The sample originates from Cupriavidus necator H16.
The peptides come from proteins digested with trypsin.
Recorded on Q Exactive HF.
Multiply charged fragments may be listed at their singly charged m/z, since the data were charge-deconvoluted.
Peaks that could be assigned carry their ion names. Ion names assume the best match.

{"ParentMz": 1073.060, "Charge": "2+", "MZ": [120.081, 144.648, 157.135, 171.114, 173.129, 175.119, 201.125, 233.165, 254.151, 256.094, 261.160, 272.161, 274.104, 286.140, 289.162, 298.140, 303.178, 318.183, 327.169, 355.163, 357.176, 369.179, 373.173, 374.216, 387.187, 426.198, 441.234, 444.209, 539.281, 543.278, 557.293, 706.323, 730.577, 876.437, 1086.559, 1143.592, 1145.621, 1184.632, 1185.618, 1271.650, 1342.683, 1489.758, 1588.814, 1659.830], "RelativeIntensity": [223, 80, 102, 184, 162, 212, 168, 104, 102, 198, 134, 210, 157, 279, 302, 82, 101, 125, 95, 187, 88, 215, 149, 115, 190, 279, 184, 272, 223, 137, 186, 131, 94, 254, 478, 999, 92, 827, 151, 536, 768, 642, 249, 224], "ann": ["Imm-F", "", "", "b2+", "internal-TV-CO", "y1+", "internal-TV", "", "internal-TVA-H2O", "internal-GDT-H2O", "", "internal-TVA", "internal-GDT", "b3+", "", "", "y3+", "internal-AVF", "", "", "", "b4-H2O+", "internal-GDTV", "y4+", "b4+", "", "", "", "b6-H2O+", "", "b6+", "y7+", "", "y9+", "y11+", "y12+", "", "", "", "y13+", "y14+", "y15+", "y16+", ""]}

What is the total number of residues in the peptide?
Residue count: 22.

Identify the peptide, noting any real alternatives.
IGDTVAVFAQGPIGLC[Carbamidomethyl]ATAGAR (confidence 0.99)

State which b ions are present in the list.
b2, b3, b4 and b6.